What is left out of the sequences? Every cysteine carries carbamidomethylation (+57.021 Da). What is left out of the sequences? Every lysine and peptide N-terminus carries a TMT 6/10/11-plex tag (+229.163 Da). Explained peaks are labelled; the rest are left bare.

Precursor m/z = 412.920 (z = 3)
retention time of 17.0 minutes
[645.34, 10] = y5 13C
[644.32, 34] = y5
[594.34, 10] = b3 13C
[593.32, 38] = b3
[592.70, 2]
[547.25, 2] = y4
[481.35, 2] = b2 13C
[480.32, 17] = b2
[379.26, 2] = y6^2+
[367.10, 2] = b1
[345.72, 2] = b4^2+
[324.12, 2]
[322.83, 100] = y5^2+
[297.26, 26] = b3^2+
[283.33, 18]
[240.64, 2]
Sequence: HLLPMLQR [near certain, 99%]
Elemental formula: C53[13C]4H98N15[15N]O12S
Share of listed intensity explained: 91%
Cleavages seen: 4 of 7
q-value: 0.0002
Source protein: Beta-1,4-galactosyltransferase 5 (B4GALT5, O43286)
Location: 183-190
Protein's organism: Homo sapiens
Neutral mass: 1235.738 Da

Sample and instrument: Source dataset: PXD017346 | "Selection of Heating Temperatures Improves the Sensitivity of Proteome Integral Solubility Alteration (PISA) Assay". Species of origin: Homo sapiens. For digestion, trypsin was used. Peptides were fragmented with CID and the spectra were recorded on Orbitrap Fusion. The fragment scans are low resolution (about ±0.5 m/z).